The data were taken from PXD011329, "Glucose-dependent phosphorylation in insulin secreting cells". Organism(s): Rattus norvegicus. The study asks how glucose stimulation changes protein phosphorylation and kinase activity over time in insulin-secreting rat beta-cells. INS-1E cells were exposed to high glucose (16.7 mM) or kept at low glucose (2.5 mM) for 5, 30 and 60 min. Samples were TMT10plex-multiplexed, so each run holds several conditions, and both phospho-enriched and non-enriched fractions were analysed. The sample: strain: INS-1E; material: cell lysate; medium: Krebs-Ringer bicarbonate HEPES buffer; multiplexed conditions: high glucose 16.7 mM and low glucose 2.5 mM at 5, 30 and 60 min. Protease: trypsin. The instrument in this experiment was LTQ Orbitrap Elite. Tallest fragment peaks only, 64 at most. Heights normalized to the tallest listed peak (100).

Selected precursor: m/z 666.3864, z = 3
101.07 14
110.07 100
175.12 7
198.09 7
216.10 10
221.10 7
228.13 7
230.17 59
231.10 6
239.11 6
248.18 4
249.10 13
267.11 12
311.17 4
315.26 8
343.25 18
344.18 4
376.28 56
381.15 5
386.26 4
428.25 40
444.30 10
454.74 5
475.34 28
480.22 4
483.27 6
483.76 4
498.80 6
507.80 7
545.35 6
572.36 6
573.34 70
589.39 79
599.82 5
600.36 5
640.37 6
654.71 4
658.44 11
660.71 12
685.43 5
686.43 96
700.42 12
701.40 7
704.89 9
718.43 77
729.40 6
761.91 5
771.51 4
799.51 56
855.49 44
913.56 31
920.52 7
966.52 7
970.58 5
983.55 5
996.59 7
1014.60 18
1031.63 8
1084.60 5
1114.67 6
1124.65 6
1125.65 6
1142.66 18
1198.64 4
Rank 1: (tmt)-LTEIINTQHENVK(tmt)
Probability: 0.99
Modified residues: a TMT 6/10/11-plex tag on the N-terminus and a TMT 6/10/11-plex tag on K13 | Explained intensity: 93% | Residues the ladder does not order: none
Fragment ions:
  101.07 Imm-Q
  110.07 Imm-H
  198.09 internal NT-H2O
  216.10 internal NT
  228.13 internal IN
  230.17 whole tag
  231.10 internal TE
  239.11 internal HE-CO
  249.10 internal HE-H2O
  267.11 internal HE
  315.26 a1
  343.25 b1
  344.18 internal TEI
  376.28 y1
  381.15 internal HEN
  428.25 y5²⁺
  444.30 b2
  475.34 y2
  480.22 internal HENV
  483.27 y6-H2O²⁺
  483.76 y6-NH3²⁺
  545.35 a3
  572.36 y3-NH3
  573.34 b3
  589.39 y3
  599.82 y8²⁺
  640.37 b9²⁺
  658.44 a4
  660.71 precursor-NH3³⁺
  686.43 b4
  700.42 y4-H2O
  701.40 y4-NH3
  704.89 b10²⁺
  718.43 y4
  761.91 b11²⁺
  771.51 a5
  799.51 b5
  855.49 y5
  913.56 b6
  966.52 y6-NH3
  983.55 y6
  996.59 b7-H2O
  1014.60 b7
  1084.60 y7
  1114.67 a8
  1124.65 b8-H2O
  1125.65 b8-H2O 13C
  1142.66 b8
  1198.64 y8